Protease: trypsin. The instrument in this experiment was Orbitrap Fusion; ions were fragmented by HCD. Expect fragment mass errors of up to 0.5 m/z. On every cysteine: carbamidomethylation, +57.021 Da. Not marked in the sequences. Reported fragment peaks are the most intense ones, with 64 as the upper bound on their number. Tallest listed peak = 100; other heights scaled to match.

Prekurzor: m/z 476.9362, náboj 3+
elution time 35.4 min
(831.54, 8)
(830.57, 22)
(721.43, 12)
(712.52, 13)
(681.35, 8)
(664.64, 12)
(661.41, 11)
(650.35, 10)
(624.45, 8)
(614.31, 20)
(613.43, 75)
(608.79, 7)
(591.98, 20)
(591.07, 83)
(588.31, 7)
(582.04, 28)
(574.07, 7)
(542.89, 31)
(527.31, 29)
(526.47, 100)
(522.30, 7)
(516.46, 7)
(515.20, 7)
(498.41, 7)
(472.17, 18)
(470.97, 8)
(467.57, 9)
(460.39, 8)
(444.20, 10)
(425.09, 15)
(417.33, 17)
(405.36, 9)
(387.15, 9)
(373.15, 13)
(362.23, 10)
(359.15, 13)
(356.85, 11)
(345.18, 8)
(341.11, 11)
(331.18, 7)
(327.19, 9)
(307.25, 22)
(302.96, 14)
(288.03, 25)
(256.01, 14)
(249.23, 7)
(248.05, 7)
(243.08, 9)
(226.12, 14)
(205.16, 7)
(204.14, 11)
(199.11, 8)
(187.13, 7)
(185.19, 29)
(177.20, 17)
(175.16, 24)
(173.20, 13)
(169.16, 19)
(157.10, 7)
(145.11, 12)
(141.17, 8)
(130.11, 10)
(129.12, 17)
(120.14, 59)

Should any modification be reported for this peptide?
None.

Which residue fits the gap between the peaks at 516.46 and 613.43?
A difference of 96.97 is observed; it matches proline (P), residue mass 97.05.

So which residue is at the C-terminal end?
Arginine, R.

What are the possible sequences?
ATTAPAGFVPVGGKR - 99%

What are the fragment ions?
* 175.16 = y1
* 417.33 = y4
* 516.46 = y5
* 613.43 = y6
* 307.25 = y6^2+
* 712.52 = y7
* 356.85 = y7^2+
* 542.89 = y11^2+
* 173.20 = b2
* 345.18 = b4
* 359.15 = b8^2+
* 157.10 = y1-H2O
* 327.19 = b4-H2O
* 526.47 = b12-H2O^2+
* 145.11 = a2
* 470.97 = prec-H2O^3+
* 120.14 = imm F
* 614.31 = y6 isotope

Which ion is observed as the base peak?
The signal at m/z 526.47 is annotated b12-H2O^2+: the first 12 residues (ATTAPAGFVPVG), charge 2+ after loss of water.

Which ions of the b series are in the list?
b2, b4 and b8.

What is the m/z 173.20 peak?
m/z 173.20 is labelled b2, which refers to the first 2 residues (AT), charge 1+.